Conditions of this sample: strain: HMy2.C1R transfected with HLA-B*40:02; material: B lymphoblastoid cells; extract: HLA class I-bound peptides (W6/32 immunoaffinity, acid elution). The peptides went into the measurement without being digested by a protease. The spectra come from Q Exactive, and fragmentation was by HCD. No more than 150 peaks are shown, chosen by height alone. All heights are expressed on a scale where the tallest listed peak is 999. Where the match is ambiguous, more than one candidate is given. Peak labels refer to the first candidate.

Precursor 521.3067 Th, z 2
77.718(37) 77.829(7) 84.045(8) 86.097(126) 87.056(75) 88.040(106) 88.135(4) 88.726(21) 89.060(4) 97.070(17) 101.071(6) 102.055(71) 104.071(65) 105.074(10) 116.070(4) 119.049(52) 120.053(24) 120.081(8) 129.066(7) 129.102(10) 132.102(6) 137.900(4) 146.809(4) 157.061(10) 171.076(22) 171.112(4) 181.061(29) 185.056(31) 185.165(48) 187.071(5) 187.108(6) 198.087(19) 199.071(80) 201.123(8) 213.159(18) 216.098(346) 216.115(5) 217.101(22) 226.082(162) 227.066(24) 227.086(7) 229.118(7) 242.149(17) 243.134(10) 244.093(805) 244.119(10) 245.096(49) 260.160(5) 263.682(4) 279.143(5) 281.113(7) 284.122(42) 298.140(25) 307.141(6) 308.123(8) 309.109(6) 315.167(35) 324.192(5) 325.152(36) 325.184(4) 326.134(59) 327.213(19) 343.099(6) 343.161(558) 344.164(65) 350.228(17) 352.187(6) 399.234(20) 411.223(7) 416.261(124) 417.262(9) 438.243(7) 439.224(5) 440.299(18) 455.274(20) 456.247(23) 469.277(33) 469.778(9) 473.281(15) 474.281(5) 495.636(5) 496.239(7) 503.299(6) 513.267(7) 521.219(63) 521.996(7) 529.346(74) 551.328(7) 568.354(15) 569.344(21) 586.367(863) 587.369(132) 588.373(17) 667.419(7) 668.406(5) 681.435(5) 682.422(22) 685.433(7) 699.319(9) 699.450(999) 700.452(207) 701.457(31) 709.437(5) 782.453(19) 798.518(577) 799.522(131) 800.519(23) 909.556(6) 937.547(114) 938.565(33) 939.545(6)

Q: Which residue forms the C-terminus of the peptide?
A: That is leucine or isoleucine (L/I).

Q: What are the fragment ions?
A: 132.102 -> y1, 260.160 -> y2, 416.261 -> y3, 529.346 -> y4, 586.367 -> y5, 699.450 -> y6, 350.228 -> y6^2, 798.518 -> y7, 244.093 -> b2, 343.161 -> b3, 456.247 -> b4, 513.267 -> b5, 782.453 -> b7, 242.149 -> y2-18, 243.134 -> y2-17, 399.234 -> y3-17, 569.344 -> y5-17, 682.422 -> y6-17, 909.556 -> y8-18, 226.082 -> b2-18, 227.066 -> b2-17, 325.152 -> b3-18, 326.134 -> b3-17, 496.239 -> b5-17, 87.056 -> a1, 216.098 -> a2, 315.167 -> a3, 171.112 -> IG internal, 185.165 -> VI-28 internal, 201.123 -> EV-28 internal, 213.159 -> VI internal, 229.118 -> EV internal, 327.213 -> GIR internal, 440.299 -> IGIR internal, 455.274 -> GIRQ internal, 84.045 -> imm(E-18), 86.097 -> imm(L/I), 101.071 -> imm(Q), 102.055 -> imm(E), 217.101 -> a2 M+1, 227.086 -> b2-18 M+1, 245.096 -> b2 M+1, 344.164 -> b3 M+1, 417.262 -> y3 M+1, 587.369 -> y5 M+1, 588.373 -> y5 M+2, 700.452 -> y6 M+1, 701.457 -> y6 M+2, 799.522 -> y7 M+1, 800.519 -> y7 M+2

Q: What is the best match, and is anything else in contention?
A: NEVIGIRQL (probable)

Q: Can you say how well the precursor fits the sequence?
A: +1.0 ppm, based on a calculated m/z of 521.3062.

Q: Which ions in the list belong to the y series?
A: y1, y2, y3, y4, y5, y6 and y7.